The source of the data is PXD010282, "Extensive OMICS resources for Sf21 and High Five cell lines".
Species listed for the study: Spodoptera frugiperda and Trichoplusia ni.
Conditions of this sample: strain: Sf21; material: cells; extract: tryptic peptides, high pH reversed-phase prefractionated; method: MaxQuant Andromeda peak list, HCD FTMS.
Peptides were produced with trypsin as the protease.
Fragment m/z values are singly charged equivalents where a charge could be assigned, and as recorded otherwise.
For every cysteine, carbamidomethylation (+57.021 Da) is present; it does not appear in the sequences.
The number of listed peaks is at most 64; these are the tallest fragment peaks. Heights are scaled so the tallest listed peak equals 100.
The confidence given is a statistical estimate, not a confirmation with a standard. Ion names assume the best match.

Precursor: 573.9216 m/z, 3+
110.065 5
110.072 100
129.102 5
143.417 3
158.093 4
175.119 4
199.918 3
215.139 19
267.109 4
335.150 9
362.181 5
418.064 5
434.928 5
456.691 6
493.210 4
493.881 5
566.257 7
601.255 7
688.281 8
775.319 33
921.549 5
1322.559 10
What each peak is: {"imm(H)": 110.072, "y6": 775.319, "a2": 215.139, "y11-18": 1322.559, "y2": 335.150, "y5": 688.281, "y4": 601.255, "y7^2": 456.691, "b3-18": 362.181, "int. HE": 267.109, "y12^3": 493.210, "y1": 175.119, "y1-17": 158.093}
Possible peptides:
1. ELHEEGLHSSHECR	90%
Mods: only the fixed ones; Elemental formula: C69H106N24O26S; Calculated monoisotopic mass: 1718.7431 Da; Precursor mass error: -0.1 ppm; Cleavages seen: 7 of 13; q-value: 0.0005; Measured neutral mass: 1718.743 Da